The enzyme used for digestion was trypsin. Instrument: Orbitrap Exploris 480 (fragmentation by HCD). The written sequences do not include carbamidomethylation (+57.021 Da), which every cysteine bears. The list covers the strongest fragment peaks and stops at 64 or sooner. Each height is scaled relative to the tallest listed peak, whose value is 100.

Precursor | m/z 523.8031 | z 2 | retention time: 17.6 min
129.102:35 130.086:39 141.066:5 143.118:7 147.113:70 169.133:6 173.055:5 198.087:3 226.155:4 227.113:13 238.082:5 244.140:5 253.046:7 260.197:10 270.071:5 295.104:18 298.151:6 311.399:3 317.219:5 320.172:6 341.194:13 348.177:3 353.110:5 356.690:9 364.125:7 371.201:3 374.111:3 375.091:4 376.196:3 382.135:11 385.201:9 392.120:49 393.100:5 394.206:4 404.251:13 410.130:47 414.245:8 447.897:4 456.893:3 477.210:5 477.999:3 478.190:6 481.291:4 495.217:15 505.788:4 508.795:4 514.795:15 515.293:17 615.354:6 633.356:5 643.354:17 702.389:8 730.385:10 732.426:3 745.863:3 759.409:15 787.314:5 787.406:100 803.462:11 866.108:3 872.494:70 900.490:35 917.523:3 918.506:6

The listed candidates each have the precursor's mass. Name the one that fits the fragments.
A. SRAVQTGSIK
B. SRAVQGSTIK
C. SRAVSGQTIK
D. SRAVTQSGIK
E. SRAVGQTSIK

D, peptide SRAVTQSGIK. A count of matched b and y ions gives 12 for A, 10 for B, 10 for C, 15 for D and 10 for E.

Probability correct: 99%
Peak identities:
147.113 → y1+
260.197 → y2+
317.219 → y3+
404.251 → y4+
633.356 → y6+
732.426 → y7+
803.462 → y8+
244.140 → b2+
414.245 → b4+
515.293 → b5+
643.354 → b6+
730.385 → b7+
787.406 → b8+
394.206 → b8++
900.490 → b9+
129.102 → y1-H2O+
130.086 → y1-NH3+
227.113 → b2-NH3+
298.151 → b3-NH3+
356.690 → b7-H2O++
385.201 → b8-H2O++
615.354 → a6+
702.389 → a7+
759.409 → a8+
872.494 → a9+
514.795 → precursor-H2O++